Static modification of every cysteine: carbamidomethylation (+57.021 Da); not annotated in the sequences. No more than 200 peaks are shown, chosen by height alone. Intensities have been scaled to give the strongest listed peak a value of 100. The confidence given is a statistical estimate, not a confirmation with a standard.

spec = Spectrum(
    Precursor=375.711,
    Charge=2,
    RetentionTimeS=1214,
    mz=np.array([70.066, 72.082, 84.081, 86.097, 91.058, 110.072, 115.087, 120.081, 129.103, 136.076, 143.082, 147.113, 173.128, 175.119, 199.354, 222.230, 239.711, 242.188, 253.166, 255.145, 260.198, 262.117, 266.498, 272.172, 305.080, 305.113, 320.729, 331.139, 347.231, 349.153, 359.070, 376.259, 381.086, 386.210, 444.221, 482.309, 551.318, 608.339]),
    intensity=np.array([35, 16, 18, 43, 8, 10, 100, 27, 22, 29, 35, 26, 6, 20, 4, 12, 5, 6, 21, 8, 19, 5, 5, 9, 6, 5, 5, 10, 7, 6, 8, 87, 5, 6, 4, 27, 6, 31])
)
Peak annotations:
ion	m/z
y1	147.113
y2	260.198
y3	347.231
y5	551.318
y6	608.339
b2	143.082
y1-H2O	129.103
y2-H2O	242.188
a2	115.087
int(GGFS)	349.153
imm K-NH3	84.081
imm L/I	86.097
imm F	120.081
Best candidate: AAGGFSLK [secure, 99%]
Calculated mass: 749.4072 Da; Share of listed intensity explained: 49%; Backbone bonds with an ion: 5 of 7; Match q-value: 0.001; Organism: Sordaria macrospora; Measured neutral mass: 749.407 Da; Stretches of unproven order: G4-F5

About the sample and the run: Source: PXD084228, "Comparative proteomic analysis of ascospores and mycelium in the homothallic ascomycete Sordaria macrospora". The material is from Sordaria macrospora. Sample details: genotype: wild type; medium: SWG medium. Proteins were digested with trypsin. The peptide ions were fragmented by HCD; the mass spectrometer was Q Exactive HF.